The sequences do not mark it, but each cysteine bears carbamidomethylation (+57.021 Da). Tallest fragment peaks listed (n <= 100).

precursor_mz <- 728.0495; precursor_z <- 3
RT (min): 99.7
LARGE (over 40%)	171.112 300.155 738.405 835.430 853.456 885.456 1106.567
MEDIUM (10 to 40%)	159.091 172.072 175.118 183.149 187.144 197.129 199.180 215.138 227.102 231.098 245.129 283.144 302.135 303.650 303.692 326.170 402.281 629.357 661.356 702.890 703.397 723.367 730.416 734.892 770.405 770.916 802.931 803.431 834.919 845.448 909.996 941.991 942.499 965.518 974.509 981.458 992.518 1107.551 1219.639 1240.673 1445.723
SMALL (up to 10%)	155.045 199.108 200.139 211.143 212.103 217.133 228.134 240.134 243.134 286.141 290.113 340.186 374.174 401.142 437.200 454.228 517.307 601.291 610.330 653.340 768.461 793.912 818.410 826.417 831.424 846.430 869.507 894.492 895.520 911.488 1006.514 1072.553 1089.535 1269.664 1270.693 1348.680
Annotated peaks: y1+ (175.118) | y11++ (661.356) | y12++ (734.892) | y13++ (770.405) | y14++ (834.919) | y15++ (885.456) | y16++ (941.991) | y17++ (1006.514) | b2+ (171.112) | b3+ (300.155) | y8-NH3+ (981.458) | y11-CH4SO++ (629.357) | y12-CH4SO++ (702.890) | y13-CH4SO++ (738.405) | y14-CH4SO++ (802.931) | y14-NH3++ (826.417) | y15-CH4SO++ (853.456) | y16-CH4SO++ (909.996) | y17-CH4SO++ (974.509) | int(TEA) (302.135) | y12-CH4SO++ isotope (703.397) | y14-CH4SO++ isotope (803.431) | y16++ isotope (942.499)
Top candidate: GIELTEAFPIISYAQAM[Oxidation]RR
Probability: 90%
Other contenders: none close
Formula: C97H156N26O29S; Monoisotopic mass: 2181.1252 Da; Backbone bonds with an ion: 8 of 18; Protein: Aspartate--tRNA(Asp/Asn) ligase (aspS1, Q8DSG3); Location: 262-280; Protein's organism: Streptococcus mutans; Measured neutral mass: 2181.127 Da

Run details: Sampled organism(s): Streptococcus mutans serotype C. Experimental condition: material: cytoplasmic membrane; medium: Terleckyj defined medium; genotype: wild type. The peptides come from proteins digested with trypsin. The mass spectrometer used for acquisition was Q Exactive HF.